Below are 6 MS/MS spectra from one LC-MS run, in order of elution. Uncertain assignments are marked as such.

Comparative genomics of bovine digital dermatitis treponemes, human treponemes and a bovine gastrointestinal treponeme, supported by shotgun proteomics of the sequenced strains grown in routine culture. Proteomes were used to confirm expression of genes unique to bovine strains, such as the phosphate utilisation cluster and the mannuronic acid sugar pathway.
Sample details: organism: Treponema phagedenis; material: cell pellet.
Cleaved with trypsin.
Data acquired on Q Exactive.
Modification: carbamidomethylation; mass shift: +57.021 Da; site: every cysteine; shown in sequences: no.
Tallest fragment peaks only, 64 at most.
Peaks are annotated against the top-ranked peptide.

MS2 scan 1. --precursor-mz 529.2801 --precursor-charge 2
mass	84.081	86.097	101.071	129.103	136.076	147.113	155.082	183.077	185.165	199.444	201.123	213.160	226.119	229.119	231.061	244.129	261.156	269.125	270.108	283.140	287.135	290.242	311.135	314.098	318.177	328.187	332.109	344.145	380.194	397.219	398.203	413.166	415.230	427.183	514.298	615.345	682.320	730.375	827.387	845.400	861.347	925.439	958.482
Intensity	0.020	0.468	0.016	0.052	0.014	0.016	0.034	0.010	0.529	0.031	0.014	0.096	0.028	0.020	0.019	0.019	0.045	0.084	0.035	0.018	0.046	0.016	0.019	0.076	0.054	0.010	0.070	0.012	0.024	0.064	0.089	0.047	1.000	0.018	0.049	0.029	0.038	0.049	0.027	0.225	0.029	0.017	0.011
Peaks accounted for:
mz,ion
415.23,y4
185.17,a2
86.10,imm(L/I)
845.40,y8
213.16,b2
398.20,y4-NH3
269.13,PGN internal
314.10,DDT-H2O internal
332.11,DDT internal
397.22,y4-H2O
318.18,y3
129.10,y1-H2O
730.38,y7
514.30,y5
261.16,y2
155.08,PG internal
615.35,y6
827.39,y8-H2O
229.12,ID internal
84.08,imm(K-NH3)
231.06,DD internal
244.13,y2-NH3
147.11,y1
201.12,TV internal
344.15,IDD internal
958.48,y9
328.19,b3
Sequence: VIDDTVPGNK
Confidence in the match: 99%
Mods: none; Elemental formula: C45H76N12O17; Mass error: +0.5 ppm; Observed mass: 1056.546 Da

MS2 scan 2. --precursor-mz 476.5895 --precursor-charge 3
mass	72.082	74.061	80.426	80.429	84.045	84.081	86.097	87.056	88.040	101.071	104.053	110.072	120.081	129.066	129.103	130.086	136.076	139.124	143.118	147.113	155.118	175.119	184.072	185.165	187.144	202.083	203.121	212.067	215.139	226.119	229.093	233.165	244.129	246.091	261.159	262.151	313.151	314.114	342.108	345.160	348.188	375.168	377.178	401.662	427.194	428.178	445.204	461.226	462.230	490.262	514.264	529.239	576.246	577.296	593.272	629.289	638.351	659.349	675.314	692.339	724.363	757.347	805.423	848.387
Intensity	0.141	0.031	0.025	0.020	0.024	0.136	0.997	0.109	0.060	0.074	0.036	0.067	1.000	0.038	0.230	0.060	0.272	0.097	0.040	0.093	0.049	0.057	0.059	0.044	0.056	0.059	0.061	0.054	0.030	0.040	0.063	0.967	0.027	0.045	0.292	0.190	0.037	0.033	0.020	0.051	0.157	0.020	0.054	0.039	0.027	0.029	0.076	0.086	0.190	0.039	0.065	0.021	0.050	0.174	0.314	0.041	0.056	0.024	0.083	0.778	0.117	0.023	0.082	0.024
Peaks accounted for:
mz,ion
120.08,b3-H2O 2+
86.10,imm(L/I)
136.08,imm(Y)
129.10,y1-H2O
577.30,y10-H2O 2+
72.08,imm(V)
84.08,imm(K-NH3)
147.11,y1
101.07,imm(Q)
514.26,b6
130.09,y1-NH3
88.04,imm(D)
638.35,y5
74.06,y1 2+
84.05,imm(Q-NH3)
Sequence: KAGAADLYYTQVK
Confidence in the match: 80%
Observed mass: 1426.747 Da
Probably mixed in: FIVMNSNK [z=2] - b2 261.16, y3 348.19, y4 462.23, y5 593.27, b6 692.34, y7 805.42

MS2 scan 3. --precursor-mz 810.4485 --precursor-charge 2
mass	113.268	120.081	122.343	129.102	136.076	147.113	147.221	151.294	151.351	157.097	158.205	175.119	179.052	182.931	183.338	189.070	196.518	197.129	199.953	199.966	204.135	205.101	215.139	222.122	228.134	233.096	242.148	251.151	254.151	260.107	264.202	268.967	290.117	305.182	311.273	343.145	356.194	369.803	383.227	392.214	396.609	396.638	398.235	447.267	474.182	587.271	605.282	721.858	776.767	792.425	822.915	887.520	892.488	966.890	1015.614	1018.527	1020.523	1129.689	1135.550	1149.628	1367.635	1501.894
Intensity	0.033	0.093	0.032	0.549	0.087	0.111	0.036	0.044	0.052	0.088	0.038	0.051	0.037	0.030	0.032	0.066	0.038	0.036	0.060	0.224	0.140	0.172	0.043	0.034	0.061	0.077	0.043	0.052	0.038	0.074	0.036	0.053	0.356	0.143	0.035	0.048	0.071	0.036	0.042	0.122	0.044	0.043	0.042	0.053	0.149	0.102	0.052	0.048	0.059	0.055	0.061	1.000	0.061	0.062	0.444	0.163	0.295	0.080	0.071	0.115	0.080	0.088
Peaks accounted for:
mz,ion
887.52,y9
129.10,y1-H2O
1015.61,y10
290.12,b3
205.10,a2
474.18,b5-H2O
305.18,y3
204.14,y2
392.21,y4
147.11,y1
587.27,b6-H2O
233.10,b2
260.11,GMA internal
189.07,MG internal
605.28,b6
215.14,TL internal
383.23,PATL internal
197.13,TL-H2O internal
Sequence: TMGMALKPATLLSTGK
Confidence in the match: 99%
Mods: none; Elemental formula: C70H126N18O21S2; Mass error: +2.4 ppm; Observed mass: 1618.882 Da

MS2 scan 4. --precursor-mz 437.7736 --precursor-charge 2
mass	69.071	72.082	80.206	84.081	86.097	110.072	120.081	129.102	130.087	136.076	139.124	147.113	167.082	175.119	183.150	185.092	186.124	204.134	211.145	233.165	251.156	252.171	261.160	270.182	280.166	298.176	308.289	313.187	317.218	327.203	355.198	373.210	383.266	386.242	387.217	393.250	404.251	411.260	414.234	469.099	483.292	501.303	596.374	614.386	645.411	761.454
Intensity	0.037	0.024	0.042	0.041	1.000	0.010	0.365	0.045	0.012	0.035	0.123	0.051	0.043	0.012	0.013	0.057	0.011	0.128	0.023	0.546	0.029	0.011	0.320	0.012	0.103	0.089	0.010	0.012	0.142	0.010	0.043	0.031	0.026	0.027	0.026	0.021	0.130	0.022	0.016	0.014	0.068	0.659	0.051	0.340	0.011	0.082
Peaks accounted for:
mz,ion
86.10,imm(L/I)
501.30,y5
233.17,a2
120.08,imm(F)
614.39,y6
261.16,b2
317.22,y3
404.25,y4
204.13,y2
280.17,LPS-H2O internal
298.18,LPS internal
761.45,y7
483.29,y5-H2O
185.09,PS internal
147.11,y1
596.37,y6-H2O
129.10,y1-H2O
167.08,PS-H2O internal
355.20,PSLG internal
84.08,imm(K-NH3)
251.16,y5 2+
386.24,y4-H2O
211.15,LP internal
411.26,LPSL internal
183.15,LP-CO internal
130.09,y1-NH3
186.12,y2-H2O
Sequence: IFLPSLGK
Confidence in the match: 99%
Mods: none; Elemental formula: C43H71N9O10; Mass error: +0.3 ppm; Observed mass: 873.533 Da

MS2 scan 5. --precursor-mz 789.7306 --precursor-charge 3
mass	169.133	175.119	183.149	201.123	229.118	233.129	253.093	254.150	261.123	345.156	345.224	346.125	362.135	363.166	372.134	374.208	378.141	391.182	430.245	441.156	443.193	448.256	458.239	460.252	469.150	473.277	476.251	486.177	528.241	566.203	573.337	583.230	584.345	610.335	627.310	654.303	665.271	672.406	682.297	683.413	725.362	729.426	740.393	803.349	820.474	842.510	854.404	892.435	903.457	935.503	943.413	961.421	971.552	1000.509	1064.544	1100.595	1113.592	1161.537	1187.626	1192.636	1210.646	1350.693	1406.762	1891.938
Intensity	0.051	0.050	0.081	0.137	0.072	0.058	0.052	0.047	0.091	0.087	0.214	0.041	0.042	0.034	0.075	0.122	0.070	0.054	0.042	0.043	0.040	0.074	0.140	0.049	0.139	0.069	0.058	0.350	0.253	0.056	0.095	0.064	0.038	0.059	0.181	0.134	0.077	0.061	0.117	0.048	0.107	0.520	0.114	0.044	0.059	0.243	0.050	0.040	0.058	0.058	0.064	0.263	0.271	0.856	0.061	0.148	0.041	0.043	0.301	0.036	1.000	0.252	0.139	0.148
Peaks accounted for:
mz,ion
1210.65,y10
1000.51,y8
486.18,PGGCN internal
961.42,b10
528.24,y4
627.31,y5
1891.94,y17
458.24,b5-H2O
1406.76,y12
374.21,IPY internal
740.39,y6
725.36,PYIVHD internal
261.12,PY internal
372.13,CNP internal
448.26,a5
473.28,PYIV internal
943.41,b10-H2O
583.23,PGGCNP internal
610.34,PYIVH internal
903.46,y7
233.13,PY-CO internal
476.25,b5
391.18,y3
253.09,HD internal
683.41,PIPYIV internal
254.15,b3-H2O
1113.59,y9
584.35,PIPYI internal
1192.64,y10-H2O
Sequence: GTIGFPGGCNPVPIPYIVHDEK
Confidence in the match: 90%
Mods: only the fixed ones; Elemental formula: C108H163N27O31S; Mass error: -1.2 ppm; Observed mass: 2366.170 Da
Probably mixed in: EVYSEEIGVLDGIR [z=2] - y1 175.12, b2 229.12, y3 345.22, y4 460.25, y5 573.34, y6 672.41, y7 729.43, y8 842.51, y9 971.55, y10 1100.60, y11 1187.63, y12 1350.69

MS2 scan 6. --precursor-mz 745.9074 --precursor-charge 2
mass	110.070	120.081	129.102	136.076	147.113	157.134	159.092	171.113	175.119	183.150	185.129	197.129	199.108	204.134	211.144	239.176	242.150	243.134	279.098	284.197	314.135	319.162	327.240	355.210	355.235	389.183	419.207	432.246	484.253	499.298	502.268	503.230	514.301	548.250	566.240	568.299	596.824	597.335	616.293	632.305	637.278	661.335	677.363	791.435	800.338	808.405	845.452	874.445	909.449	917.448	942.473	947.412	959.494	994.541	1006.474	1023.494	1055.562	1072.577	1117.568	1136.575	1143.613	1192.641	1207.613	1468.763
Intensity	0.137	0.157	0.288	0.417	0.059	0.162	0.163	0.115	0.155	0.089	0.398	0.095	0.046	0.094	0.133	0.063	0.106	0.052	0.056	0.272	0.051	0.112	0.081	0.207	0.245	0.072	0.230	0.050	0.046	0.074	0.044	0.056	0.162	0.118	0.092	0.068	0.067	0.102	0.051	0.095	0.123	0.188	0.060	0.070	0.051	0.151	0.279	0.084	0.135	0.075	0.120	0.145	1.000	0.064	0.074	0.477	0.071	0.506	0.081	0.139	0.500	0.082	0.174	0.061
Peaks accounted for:
mz,ion
959.49,y8-CH4SO
1072.58,y9-CH4SO
1143.61,y10-CH4SO
1023.49,y8
185.13,b2
845.45,y7-CH4SO
284.20,b3
355.24,b4
419.21,y3
355.21,y3-CH4SO
661.34,y5
1207.61,y10
157.13,a2
120.08,imm(F)
175.12,y1
808.41,y6
1136.58,y9
909.45,y7
548.25,y4
242.15,AVA internal
597.34,y5-CH4SO
327.24,a4
1006.47,y8-NH3
484.25,y4-CH4SO
Sequence: LAVAINTFLEPM[Oxidation]R
Confidence in the match: 99%
Mods: oxidation on M12; Elemental formula: C67H111N17O19S; Mass error: +2.7 ppm; Observed mass: 1489.800 Da